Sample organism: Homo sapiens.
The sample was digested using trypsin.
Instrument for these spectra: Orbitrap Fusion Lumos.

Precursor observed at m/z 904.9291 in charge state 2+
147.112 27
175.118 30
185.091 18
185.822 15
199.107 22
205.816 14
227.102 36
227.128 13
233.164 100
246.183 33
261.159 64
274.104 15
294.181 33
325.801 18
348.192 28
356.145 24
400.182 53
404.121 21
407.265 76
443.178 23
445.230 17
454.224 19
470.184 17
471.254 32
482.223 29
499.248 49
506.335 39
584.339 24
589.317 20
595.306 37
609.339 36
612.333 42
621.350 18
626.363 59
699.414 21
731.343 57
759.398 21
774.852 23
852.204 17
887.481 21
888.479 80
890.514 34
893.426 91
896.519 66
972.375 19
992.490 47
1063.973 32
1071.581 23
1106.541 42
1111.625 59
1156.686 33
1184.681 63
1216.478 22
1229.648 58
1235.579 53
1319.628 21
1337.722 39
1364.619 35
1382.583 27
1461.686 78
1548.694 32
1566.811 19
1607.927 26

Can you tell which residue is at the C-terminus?
The residue is lysine (K).

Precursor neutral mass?
(m/z − 1.00728) × 2 = 1807.844 Da.

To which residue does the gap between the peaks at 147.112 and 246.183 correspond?
Difference 99.071, in line with valine (V) (residue mass 99.068).

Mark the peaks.
y1 +K (147.11) | y2 +V (246.18) | y7 (893.43) | y8 +V (992.49) | y9 +N (1106.54) | y10 +E (1235.58) | y11 +E (1364.62) | y12 +P (1461.69) | y12++ (731.34) | y13 +S (1548.69) | y13++ (774.85) | b2 +FL (261.16) | b3 +S (348.19) | a2 (233.16) | internal PEE (356.15) | internal C[Carbamidomethyl]NE (404.12) | internal SPEE (443.18)

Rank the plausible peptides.
FLSPEENVC[Carbamidomethyl]NEMLVK - 0.99
Apparently also in the isolation window: SVVGISRPFQIPPGSLR [z=2] - y1 (175.12) | y6 (626.36) | b7 (699.41) | y10 (1111.63) | b11 (1184.68)